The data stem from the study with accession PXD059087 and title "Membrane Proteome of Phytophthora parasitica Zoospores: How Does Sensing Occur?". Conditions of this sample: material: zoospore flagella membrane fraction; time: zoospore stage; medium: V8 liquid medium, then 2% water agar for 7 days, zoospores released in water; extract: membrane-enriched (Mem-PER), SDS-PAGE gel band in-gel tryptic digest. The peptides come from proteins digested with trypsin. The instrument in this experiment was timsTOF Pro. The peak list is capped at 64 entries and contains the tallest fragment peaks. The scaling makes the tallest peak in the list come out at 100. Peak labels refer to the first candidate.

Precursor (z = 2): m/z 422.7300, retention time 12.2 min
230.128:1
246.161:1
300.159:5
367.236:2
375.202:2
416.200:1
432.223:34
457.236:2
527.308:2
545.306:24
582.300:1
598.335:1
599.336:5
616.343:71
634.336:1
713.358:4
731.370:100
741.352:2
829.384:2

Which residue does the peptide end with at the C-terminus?
Arginine (R)

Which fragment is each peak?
{"y2+": 246.16, "b3+": 300.16, "y3+": 375.20, "y4+": 432.22, "y5+": 545.31, "y6-H2O+": 598.34, "y6+": 616.34, "y7-H2O+": 713.36, "y7+": 731.37}

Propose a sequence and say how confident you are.
IDALGEAR (confident)

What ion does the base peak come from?
m/z 731.370 is labelled y7+, which refers to the last 7 residues (DALGEAR), charge 1+.

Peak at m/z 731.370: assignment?
Peak m/z 731.370 -> y7+: the last 7 residues (DALGEAR), charge 1+.

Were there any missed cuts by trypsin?
It has none.

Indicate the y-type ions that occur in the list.
y2, y3, y4, y5, y6 and y7.